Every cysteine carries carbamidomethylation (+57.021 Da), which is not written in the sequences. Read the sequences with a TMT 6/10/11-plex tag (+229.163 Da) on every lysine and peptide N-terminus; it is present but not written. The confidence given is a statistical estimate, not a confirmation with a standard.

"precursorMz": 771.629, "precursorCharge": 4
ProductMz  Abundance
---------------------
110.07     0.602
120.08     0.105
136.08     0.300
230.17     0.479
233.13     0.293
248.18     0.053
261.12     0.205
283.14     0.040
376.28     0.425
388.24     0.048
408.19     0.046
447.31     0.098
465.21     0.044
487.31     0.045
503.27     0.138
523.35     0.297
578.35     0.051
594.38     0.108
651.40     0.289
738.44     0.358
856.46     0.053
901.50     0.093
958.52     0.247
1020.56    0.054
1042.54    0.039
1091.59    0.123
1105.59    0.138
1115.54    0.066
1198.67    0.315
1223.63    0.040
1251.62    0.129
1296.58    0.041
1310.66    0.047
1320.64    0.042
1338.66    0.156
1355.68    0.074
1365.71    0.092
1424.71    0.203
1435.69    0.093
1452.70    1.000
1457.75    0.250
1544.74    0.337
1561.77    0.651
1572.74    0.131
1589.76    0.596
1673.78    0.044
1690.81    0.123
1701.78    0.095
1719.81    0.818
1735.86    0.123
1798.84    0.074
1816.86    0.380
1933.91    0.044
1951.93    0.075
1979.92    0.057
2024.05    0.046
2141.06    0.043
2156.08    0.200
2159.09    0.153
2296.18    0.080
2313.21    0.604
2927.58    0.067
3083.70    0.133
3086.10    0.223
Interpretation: GTDKCACSNHEPYFGYSGAFK (prob. 99%)
Calculated mass: 3082.4886 Da; Cleavages seen: 17 of 20; Organism: Bos taurus; Precursor neutral mass: 3082.487 Da; Stretches of unproven order: G1-T2, K4-C5, P12-Y13
Peak identities: 1452.70 -> b9; 1561.77 -> a10; 110.07 -> H immonium; 1589.76 -> b10; 230.17 -> intact tag; 376.28 -> y1; 738.44 -> y5; 136.08 -> Y immonium; 523.35 -> y2; 233.13 -> PY-CO internal; 651.40 -> y4; 958.52 -> y7; 261.12 -> PY internal; 1424.71 -> a9; 1338.66 -> b8; 503.27 -> b3; 1105.59 -> y8; 1572.74 -> b10-NH3; 1251.62 -> b7; 1091.59 -> b6; 594.38 -> y3; 120.08 -> F immonium; 1701.78 -> b11-NH3; 901.50 -> y6; 1365.71 -> y10; 1798.84 -> b12-NH3; 1020.56 -> b5; 388.24 -> b2; 1310.66 -> a8; 408.19 -> PYF internal; 465.21 -> PYFG internal; 1320.64 -> b8-H2O; 1223.63 -> a7

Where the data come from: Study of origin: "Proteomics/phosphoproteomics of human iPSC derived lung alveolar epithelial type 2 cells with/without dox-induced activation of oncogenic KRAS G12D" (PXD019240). The sample analysed here came from Homo sapiens. Sample conditions: strain: iPSC line with NKX2-1 GFP and SFTPC tdTomato reporters; material: iPSC-derived alveolar epithelial type 2 cells; genotype: doxycycline-inducible KRAS G12D in AAVS1; extract: whole proteome; tmt mix: doxycycline vs vehicle. Protease: trypsin. Acquired on Q Exactive HF-X. The peak lists were processed by MaxQuant, which moves fragments of known charge to their 1+ m/z.